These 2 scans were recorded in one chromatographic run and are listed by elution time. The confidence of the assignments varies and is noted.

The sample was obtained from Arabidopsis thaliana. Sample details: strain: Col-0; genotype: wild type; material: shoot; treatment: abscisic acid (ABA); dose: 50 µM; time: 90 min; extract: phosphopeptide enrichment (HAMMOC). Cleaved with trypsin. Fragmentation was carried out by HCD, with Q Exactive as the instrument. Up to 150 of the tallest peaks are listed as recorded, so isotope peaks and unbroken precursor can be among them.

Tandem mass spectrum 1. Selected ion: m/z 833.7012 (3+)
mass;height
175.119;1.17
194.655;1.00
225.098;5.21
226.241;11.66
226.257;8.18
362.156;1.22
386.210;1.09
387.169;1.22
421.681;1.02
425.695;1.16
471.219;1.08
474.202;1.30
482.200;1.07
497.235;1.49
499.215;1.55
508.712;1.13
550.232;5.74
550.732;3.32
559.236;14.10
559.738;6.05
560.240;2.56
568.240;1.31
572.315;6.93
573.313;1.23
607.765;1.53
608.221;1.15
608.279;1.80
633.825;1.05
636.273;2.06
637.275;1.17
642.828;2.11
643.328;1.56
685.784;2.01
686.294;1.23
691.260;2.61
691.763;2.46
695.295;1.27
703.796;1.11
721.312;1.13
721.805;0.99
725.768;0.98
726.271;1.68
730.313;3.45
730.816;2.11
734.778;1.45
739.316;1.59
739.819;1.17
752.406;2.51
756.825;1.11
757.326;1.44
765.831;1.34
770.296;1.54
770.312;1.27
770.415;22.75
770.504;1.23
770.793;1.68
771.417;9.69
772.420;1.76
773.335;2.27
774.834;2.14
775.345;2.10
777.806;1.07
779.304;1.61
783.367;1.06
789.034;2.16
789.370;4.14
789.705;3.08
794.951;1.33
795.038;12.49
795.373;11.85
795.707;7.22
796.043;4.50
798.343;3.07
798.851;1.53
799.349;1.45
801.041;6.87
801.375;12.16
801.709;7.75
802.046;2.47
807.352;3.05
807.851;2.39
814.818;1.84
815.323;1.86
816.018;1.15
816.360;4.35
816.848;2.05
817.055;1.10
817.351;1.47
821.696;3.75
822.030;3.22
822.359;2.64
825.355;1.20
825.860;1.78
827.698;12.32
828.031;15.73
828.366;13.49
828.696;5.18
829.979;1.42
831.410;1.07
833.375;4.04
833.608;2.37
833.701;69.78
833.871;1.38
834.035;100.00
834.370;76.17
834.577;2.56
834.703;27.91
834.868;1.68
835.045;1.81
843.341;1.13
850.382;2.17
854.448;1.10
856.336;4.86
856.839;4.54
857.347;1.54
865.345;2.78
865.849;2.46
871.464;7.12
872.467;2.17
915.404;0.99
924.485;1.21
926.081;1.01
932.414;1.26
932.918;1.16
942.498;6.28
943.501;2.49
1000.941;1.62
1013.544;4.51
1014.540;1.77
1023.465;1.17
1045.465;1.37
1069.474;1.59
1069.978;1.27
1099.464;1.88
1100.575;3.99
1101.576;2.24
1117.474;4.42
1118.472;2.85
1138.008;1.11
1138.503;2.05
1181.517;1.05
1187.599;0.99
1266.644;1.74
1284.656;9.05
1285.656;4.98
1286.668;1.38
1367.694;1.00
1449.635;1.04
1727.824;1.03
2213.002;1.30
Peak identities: y1 +R at 175.119, y6 at 572.315, y8 +PT at 770.415, y9 +T at 871.464, y10 +A at 942.498, y11 +A at 1013.544, y12 +S at 1100.575, y13 +S at 1187.599, y14 +P at 1284.656, y14++ at 642.828, y19++ at 932.414, y20++ +H at 1000.941, y21++ +H at 1069.474, y22++ +H at 1138.008, y23++ +S at 1181.517, b2 +HS at 225.098, b3 +H at 362.156, b4 +H at 499.215, b5 +H at 636.273, b6 +H at 773.335, b6++ at 387.169, b10++ at 608.221, b14++ at 779.304, b15++ +A at 814.818, b16++ +T at 865.345, y8-H2O at 752.406, y10-H2O at 924.485, y14-H2O at 1266.644, y14-H2O++ at 633.825, y15-H2O at 1367.694, b7-H3PO4++ at 421.681, b9-H3PO4++ at 508.712, b10-H3PO4 at 1117.474, b10-H3PO4++ at 559.236, b11-H3PO4++ at 607.765, b12-H2O++ at 691.260, b13-H2O++ at 734.778, b14-H3PO4++ at 730.313, b14-H2O++ at 770.296, b15-H3PO4++ at 765.831, b16-H3PO4++ at 816.360, b16-H2O++ at 856.336, b18-H3PO4++ at 915.404, a4 at 471.219, a5 at 608.279, precursor-H3PO4+++ at 801.041, precursor-H2O+++ at 827.698, precursor+++ at 833.701, b10-H3PO4++ 13C at 559.738, b10-H3PO4++ 13C2 at 560.240, y6 13C at 573.313, b5 13C at 637.275, y14++ 13C at 643.328, b12-H2O++ 13C at 691.763, b14-H3PO4++ 13C at 730.816, y8 13C at 771.417, y8 13C2 at 772.420, precursor-H3PO4+++ 13C at 801.375, precursor-H3PO4+++ 13C2 at 801.709, precursor-H3PO4+++ 13C3 at 802.046, b15++ 13C at 815.323, precursor-H2O+++ 13C at 828.031, precursor-H2O+++ 13C2 at 828.366, precursor-H2O+++ 13C3 at 828.696, precursor+++ 13C at 834.035, precursor+++ 13C2 at 834.370, precursor+++ 13C3 at 834.703, b16-H2O++ 13C at 856.839, b16-H2O++ 13C2 at 857.347, b16++ 13C at 865.849, y9 13C at 872.467, y19++ 13C at 932.918, y10 13C at 943.501, y11 13C at 1014.540, y21++ 13C at 1069.978, y12 13C at 1101.576, b10-H3PO4 13C at 1118.472, y22++ 13C at 1138.503, y14 13C at 1285.656, y14 13C2 at 1286.668
Possible identities: {"HSHHHHS(ph)SSTPSSAATPTPTAGAR": "50%", "HSHHHHSSS(ph)TPSSAATPTPTAGAR": "30%", "HSHHHHSS(ph)STPSSAATPTPTAGAR": "10%", "HSHHHHSSST(ph)PSSAATPTPTAGAR": "10%"}

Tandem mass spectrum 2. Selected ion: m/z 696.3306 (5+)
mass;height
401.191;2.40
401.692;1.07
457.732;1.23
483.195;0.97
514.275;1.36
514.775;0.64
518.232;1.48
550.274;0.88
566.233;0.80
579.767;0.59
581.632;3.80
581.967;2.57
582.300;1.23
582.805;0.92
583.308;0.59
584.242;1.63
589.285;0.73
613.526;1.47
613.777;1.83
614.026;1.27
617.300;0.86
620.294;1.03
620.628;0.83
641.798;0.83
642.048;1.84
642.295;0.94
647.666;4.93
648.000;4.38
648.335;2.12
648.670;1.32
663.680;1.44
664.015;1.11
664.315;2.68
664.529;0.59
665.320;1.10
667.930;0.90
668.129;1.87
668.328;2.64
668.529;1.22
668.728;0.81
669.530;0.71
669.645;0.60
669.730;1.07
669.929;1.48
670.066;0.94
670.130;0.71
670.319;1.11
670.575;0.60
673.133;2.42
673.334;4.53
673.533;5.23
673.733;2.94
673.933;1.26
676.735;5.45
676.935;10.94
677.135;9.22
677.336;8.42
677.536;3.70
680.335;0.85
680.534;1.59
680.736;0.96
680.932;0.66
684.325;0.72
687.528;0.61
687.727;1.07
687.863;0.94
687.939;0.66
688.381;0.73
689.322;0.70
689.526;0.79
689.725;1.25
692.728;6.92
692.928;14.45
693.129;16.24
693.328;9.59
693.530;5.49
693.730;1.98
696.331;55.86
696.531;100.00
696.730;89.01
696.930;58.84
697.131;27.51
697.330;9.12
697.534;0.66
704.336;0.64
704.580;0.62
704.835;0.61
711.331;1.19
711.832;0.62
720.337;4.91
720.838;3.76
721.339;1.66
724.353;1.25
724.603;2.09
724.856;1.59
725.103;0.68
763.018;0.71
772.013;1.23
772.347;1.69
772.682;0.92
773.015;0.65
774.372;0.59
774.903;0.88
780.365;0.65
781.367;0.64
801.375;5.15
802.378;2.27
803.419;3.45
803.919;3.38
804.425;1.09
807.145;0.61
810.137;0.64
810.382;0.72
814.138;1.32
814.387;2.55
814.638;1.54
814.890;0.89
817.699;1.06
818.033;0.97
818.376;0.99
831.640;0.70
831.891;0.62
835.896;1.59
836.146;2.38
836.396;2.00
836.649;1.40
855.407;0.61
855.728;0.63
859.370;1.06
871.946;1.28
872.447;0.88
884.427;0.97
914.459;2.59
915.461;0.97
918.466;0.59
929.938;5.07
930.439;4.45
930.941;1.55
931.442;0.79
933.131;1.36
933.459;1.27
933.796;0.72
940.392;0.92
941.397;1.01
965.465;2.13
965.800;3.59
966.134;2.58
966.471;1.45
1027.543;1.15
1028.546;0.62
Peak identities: y4 at 550.274, y5 +N at 664.315, y6 +H at 801.375, y6++ at 401.191, y7 +L at 914.459, y7++ at 457.732, y8 +L at 1027.543, y8++ at 514.275, y13++ at 774.903, y14++ +G at 803.419, y15++ +H at 871.946, y15+++ at 581.632, y17+++ +PT at 647.666, y25+++ at 965.465, b5 at 483.195, b6 +T at 584.242, b11++ at 579.767, b22+++ at 772.013, b23+++ +H at 817.699, b6-H2O at 566.233, b14-H3PO4++ at 720.337, b16-H2O++ at 859.370, precursor-H3PO4^5 at 676.735, precursor-H2O^5 at 692.728, precursor-NH3^5 at 692.928, precursor^5 at 696.331, y6++ 13C at 401.692, y8++ 13C at 514.775, y15+++ 13C at 581.967, y15+++ 13C2 at 582.300, y17+++ 13C at 648.000, y17+++ 13C2 at 648.335, y17+++ 13C3 at 648.670, y5 13C at 665.320, precursor-H3PO4^5 13C at 676.935, precursor-H3PO4^5 13C2 at 677.135, precursor-H3PO4^5 13C3 at 677.336, precursor-NH3^5 13C at 693.129, precursor-NH3^5 13C2 at 693.328, precursor-NH3^5 13C3 at 693.530, precursor^5 13C at 696.531, precursor^5 13C2 at 696.730, precursor^5 13C3 at 696.930, b14-H3PO4++ 13C at 720.838, b14-H3PO4++ 13C2 at 721.339, b22+++ 13C at 772.347, b22+++ 13C2 at 772.682, b22+++ 13C3 at 773.015, y6 13C at 802.378, y14++ 13C at 803.919, y14++ 13C2 at 804.425, b23+++ 13C at 818.033, y15++ 13C at 872.447, y7 13C at 915.461, y25+++ 13C at 965.800, y25+++ 13C2 at 966.134, y25+++ 13C3 at 966.471, y8 13C at 1028.546
Possible identities: {"HSGSNTPFSSRPTT(ph)PTHGSSPIHLLHNFNNR": "45%", "HSGSNTPFS(ph)SRPTTPTHGSSPIHLLHNFNNR": "15%", "HSGSNTPFSS(ph)RPTTPTHGSSPIHLLHNFNNR": "10%", "HSGSNTPFSSRPT(ph)TPTHGSSPIHLLHNFNNR": "10%"}
Probable co-eluting peptide: ILPRPPDNQLC(cam)YVGGDNR/3 at m/z 695.35, with y5 at 518.232, y6 at 617.300, y7 at 780.365, y8 at 940.392